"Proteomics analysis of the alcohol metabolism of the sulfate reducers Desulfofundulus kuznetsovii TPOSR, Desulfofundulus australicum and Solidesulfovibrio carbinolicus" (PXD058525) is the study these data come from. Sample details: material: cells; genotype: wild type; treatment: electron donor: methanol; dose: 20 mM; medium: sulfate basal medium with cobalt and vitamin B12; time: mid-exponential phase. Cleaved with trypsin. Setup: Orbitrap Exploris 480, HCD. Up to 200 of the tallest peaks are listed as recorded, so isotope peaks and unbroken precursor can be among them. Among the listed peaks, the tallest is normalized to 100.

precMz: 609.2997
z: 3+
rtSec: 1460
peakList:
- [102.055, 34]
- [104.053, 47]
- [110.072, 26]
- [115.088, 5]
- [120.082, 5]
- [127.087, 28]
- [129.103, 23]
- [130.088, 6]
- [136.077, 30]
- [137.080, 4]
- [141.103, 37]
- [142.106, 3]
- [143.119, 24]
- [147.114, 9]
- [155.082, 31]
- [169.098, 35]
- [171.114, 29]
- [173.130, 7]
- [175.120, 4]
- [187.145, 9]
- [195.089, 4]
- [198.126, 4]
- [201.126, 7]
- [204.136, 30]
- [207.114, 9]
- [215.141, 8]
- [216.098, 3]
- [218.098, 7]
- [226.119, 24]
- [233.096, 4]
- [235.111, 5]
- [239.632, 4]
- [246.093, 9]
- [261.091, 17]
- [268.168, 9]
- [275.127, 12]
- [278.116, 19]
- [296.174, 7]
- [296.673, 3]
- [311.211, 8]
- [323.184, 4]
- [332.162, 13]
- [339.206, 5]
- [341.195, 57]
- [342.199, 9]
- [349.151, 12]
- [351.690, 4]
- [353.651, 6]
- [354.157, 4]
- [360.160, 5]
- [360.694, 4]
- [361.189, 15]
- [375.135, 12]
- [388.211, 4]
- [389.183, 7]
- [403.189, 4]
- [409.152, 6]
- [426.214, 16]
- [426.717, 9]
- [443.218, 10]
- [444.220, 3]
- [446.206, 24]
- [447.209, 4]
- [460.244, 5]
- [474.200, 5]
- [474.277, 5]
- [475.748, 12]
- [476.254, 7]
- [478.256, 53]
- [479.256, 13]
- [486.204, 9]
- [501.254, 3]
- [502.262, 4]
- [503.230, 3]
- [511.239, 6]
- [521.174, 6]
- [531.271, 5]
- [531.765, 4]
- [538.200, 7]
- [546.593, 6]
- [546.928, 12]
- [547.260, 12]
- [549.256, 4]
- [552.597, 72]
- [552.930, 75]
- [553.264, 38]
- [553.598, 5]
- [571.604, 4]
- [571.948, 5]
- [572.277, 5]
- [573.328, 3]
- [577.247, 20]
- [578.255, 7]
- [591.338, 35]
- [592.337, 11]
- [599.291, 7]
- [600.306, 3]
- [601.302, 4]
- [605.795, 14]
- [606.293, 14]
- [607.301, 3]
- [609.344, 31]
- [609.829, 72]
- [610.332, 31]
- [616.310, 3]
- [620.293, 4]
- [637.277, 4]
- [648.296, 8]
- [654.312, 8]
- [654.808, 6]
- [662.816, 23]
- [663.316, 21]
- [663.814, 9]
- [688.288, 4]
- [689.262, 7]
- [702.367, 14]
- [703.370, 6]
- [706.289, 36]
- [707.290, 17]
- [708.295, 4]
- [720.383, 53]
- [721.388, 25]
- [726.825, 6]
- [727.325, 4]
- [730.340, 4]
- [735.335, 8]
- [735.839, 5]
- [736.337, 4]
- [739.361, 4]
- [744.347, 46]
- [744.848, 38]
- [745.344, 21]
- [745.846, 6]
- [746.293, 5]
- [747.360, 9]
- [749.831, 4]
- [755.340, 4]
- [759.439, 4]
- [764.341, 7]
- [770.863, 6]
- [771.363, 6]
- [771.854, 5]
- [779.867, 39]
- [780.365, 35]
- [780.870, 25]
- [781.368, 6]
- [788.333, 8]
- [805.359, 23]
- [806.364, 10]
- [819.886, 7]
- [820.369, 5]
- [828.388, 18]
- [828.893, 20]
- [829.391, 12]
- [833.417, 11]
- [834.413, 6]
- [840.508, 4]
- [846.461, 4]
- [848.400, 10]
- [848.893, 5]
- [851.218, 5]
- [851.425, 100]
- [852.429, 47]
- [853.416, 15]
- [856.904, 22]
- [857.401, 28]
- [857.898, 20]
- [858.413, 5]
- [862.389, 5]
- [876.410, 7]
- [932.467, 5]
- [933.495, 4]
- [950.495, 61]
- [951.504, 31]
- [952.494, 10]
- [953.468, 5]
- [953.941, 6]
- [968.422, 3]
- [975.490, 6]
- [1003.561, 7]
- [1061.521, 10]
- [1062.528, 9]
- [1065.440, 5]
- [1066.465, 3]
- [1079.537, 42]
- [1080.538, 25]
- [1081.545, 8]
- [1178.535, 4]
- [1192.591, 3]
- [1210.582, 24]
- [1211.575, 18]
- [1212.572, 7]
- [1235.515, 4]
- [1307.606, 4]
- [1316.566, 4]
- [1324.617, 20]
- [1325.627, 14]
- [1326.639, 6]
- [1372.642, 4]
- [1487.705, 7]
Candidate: LGPAYNMEVMEIHHGK (confidence 99%)
Modifications: none | Chemical formula: C80H124N22O23S2 | Calculated mass: 1824.8651 Da | Bond coverage: 15 of 15 | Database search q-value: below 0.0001 | Protein: 4-hydroxy-tetrahydrodipicolinate reductase (dapB, A0A4P6HK22) | Observed mass: 1824.877 Da | Stretches of unproven order: none
Identified fragments: {"851.425": "y7", "552.930": "y14+++ isotope", "552.597": "y14+++", "950.495": "y8", "341.195": "y3", "478.256": "y4", "720.383": "y6", "852.429": "y7 isotope", "104.053": "imm M", "744.347": "y12++", "1079.537": "y9", "779.867": "y13++", "744.848": "y12++ isotope", "553.264": "y14+++ 2nd isotope", "141.103": "int. PA-CO", "706.289": "int. PAYNME", "591.338": "y5", "169.098": "int. PA", "780.365": "y13++ isotope", "102.055": "imm E", "951.504": "y8 isotope", "155.082": "int. GP", "136.077": "imm Y", "204.136": "y2", "171.114": "b2", "127.087": "int. GP-CO", "857.401": "y15++ isotope", "110.072": "imm H", "780.870": "y13++ 2nd isotope", "721.388": "y6 isotope", "1080.538": "y9 isotope", "1210.582": "y10", "446.206": "int. PAYN", "143.119": "a2", "226.119": "int. GPA", "129.103": "y1-H2O", "662.816": "y11++", "856.904": "y15++", "663.316": "y11++ isotope", "745.344": "y12++ 2nd isotope", "828.893": "y14++ isotope", "1324.617": "y11", "857.898": "y15++ 2nd isotope", "577.247": "int. PAYNM", "278.116": "int. YN", "828.388": "y14++", "1211.575": "y10 isotope", "261.091": "int. ME", "707.290": "int. PAYNME isotope", "426.214": "y7++", "1325.627": "y11 isotope", "702.367": "y6-H2O", "605.795": "y10++", "606.293": "y10++ isotope", "332.162": "int. PAY", "479.256": "y4 isotope", "275.127": "int. HH", "349.151": "int. AYN", "375.135": "int. NME", "475.748": "y8++", "829.391": "y14++ 2nd isotope", "592.337": "y5 isotope", "833.417": "y7-H2O", "1061.521": "y9-H2O", "747.360": "b7", "663.814": "y11++ 2nd isotope", "246.093": "int. NM", "342.199": "y3 isotope", "207.114": "int. AY-CO", "147.114": "y1", "268.168": "b3", "1062.528": "y9-H2O isotope", "426.717": "y7++ isotope", "311.211": "a4", "1081.545": "y9 2nd isotope", "735.335": "y12-H2O++", "599.291": "b6-NH3", "819.886": "y14-NH3++", "1212.572": "y10 2nd isotope", "296.174": "y5++", "476.254": "y8++ isotope", "578.255": "int. PAYNM isotope", "389.183": "int. GPAY", "218.098": "int. NM-CO", "538.200": "int. YNME", "781.368": "y13++ 3rd isotope", "770.863": "y13-H2O++", "703.370": "y6-H2O isotope", "130.088": "y1-NH3", "511.239": "int. MEIH", "1326.639": "y11 2nd isotope", "745.846": "y12++ 3rd isotope", "834.413": "y7-H2O isotope", "771.363": "y13-H2O++ isotope", "360.160": "int. MEV", "235.111": "int. AY", "553.598": "y14+++ 3rd isotope", "460.244": "y4-H2O", "735.839": "y12-H2O++ isotope", "531.271": "y9-H2O++", "339.206": "b4", "1307.606": "y11-NH3", "195.089": "int. HG", "233.096": "int. ME-CO", "351.690": "y6-H2O++", "360.694": "y6++", "571.604": "y15+++", "323.184": "y3-H2O", "708.295": "int. PAYNME 2nd isotope", "736.337": "y12-H2O++ 2nd isotope", "388.211": "int. IHH", "137.080": "imm Y isotope", "447.209": "int. PAYN isotope", "531.765": "y9-NH3++", "239.632": "y4++", "296.673": "y5++ isotope", "616.310": "b6", "142.106": "int. PA-CO isotope"}